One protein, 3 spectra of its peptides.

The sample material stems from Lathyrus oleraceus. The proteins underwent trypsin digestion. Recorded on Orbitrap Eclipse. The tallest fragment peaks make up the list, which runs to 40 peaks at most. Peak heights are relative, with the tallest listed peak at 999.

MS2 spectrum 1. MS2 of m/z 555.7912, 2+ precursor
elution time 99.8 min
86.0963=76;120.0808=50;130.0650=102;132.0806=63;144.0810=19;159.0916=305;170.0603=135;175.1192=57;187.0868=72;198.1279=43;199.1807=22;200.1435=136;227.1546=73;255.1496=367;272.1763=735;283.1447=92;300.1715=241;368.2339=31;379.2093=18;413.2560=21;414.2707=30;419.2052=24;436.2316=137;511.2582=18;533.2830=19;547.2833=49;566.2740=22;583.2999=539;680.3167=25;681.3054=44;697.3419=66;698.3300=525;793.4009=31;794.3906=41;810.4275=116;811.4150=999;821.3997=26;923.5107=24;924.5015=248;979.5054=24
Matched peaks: [(175.1192, "y1"), (379.2093, "y3"), (436.2316, "y4"), (583.2999, "y5"), (698.3300, "y6"), (811.4150, "y7"), (924.5015, "y8"), (300.1715, "b2"), (413.2560, "b3"), (419.2052, "y4-NH3"), (566.2740, "y5-NH3"), (681.3054, "y6-NH3"), (794.3906, "y7-NH3"), (511.2582, "b4-NH3"), (272.1763, "a2"), (547.2833, "parent-NH3²⁺"), (86.0963, "imm(L/I)"), (120.0808, "imm(F)"), (159.0916, "imm(W)")]
Leading candidate: WLLN[Deamidated]FGGFR (confidence 0.99)

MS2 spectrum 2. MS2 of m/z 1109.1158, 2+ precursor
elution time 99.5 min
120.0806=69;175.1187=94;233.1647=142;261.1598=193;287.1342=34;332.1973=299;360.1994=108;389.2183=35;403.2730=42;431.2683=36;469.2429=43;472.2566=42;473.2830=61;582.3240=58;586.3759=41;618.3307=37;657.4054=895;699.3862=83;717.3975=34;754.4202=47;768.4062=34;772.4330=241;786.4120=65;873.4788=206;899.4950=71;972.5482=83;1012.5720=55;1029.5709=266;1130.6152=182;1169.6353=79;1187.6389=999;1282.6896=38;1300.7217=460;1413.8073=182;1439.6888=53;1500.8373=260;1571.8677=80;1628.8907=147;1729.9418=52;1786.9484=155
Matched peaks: [(175.1187, "y1"), (360.1994, "y3"), (473.2830, "y4"), (657.4054, "y6"), (772.4330, "y7"), (873.4788, "y8"), (972.5482, "y9"), (1029.5709, "y10"), (1130.6152, "y11"), (1187.6389, "y12"), (1300.7217, "y13"), (1413.8073, "y14"), (1500.8373, "y15"), (1571.8677, "y16"), (1628.8907, "y17"), (1729.9418, "y18"), (261.1598, "b2"), (332.1973, "b3"), (431.2683, "b4"), (717.3975, "b8"), (1169.6353, "y12-H2O"), (699.3862, "b8-H2O"), (786.4120, "b9-H2O"), (899.4950, "b10-H2O"), (233.1647, "a2"), (403.2730, "a4"), (287.1342, "int GTGA"), (120.0806, "imm(F)")]
Leading candidate: LFAVGTGASLIGTGVTN[Deamidated]ALINAR (confidence 0.99)

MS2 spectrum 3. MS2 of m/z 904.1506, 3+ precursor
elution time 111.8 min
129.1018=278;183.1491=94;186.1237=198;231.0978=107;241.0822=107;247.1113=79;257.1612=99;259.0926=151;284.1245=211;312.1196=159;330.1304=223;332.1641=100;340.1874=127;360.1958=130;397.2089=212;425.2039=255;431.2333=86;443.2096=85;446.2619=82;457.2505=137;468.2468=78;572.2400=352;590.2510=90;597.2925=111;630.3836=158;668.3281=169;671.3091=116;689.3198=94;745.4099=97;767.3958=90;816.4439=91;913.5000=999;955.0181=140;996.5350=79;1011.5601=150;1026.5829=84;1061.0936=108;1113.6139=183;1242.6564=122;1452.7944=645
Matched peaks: [(446.2619, "y4"), (630.3836, "y6"), (745.4099, "y7"), (816.4439, "y8"), (913.5000, "y9"), (457.2505, "y9²⁺"), (1026.5829, "y10"), (1113.6139, "y11"), (1242.6564, "y12"), (1452.7944, "y14"), (955.0181, "y19²⁺"), (1011.5601, "y20²⁺"), (1061.0936, "y21²⁺"), (259.0926, "b2"), (330.1304, "b3"), (443.2096, "b4"), (590.2510, "b5"), (689.3198, "b6"), (129.1018, "y1-H2O"), (241.0822, "b2-H2O"), (312.1196, "b3-H2O"), (425.2039, "b4-H2O"), (572.2400, "b5-H2O"), (671.3091, "b6-H2O"), (231.0978, "a2"), (186.1237, "int GK"), (247.1113, "int M[Oxidation]V"), (257.1612, "int AGK"), (284.1245, "int PAD"), (332.1641, "int ALM[Oxidation]"), (340.1874, "int PLE"), (360.1958, "int LM[Oxidation]V"), (397.2089, "int LPAD"), (431.2333, "int ALM[Oxidation]V"), (468.2468, "int PADLA"), (597.2925, "int PADLAE")]
Leading candidate: EEALM[Oxidation]VLAEAGKPLESLPADLAEAVK (confidence 0.90)

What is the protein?
Protein RETICULATA-RELATED 4 (KIW84_074924, A0A9D5A168, Pisum sativum).

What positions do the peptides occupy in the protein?
EEALMVLAEAGKPLESLPADLAEAVK (96-121), WLLNFGGFR (144-152), LFAVGTGASLIGTGVTNALINAR (267-289).

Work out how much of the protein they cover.
The peptides include 58 of the 380 residues of the protein (15%).